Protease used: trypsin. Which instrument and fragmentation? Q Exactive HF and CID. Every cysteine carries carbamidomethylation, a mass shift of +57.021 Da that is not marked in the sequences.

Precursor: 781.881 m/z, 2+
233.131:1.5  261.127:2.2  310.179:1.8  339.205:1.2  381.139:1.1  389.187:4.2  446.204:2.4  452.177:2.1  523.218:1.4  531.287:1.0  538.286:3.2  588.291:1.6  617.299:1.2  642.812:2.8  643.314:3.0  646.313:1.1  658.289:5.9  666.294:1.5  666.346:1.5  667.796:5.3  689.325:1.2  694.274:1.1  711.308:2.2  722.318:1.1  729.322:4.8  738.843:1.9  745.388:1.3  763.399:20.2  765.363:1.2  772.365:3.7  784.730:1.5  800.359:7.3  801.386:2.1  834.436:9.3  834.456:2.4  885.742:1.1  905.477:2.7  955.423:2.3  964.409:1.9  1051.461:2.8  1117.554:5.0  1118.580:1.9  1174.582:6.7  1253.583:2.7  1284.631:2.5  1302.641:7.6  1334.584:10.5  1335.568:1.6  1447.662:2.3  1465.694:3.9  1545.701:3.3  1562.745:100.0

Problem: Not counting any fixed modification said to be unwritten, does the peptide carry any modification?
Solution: No.

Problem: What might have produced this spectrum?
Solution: {"PYQGPDAAPGALDYK": 0.99}

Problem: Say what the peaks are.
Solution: 233.131 (a2); 261.127 (b2); 310.179 (y2); 339.205 (internal PGAL); 389.187 (b3); 446.204 (b4); 538.286 (y4); 617.299 (internal PGALDY); 642.812 (y13-H2O++); 643.314 (y13-NH3++); 658.289 (b6); 666.346 (y6); 711.308 (b7-H2O); 729.322 (b7); 745.388 (y7-H2O); 763.399 (y7); 772.365 (a8); 800.359 (b8); 834.436 (y8); 905.477 (y9); 1117.554 (y11); 1174.582 (y12); 1253.583 (b13); 1284.631 (y13-H2O); 1302.641 (y13); 1465.694 (y14); 1562.745 (precursor)

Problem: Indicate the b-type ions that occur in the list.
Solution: b2, b3, b4, b6, b7, b8 and b13.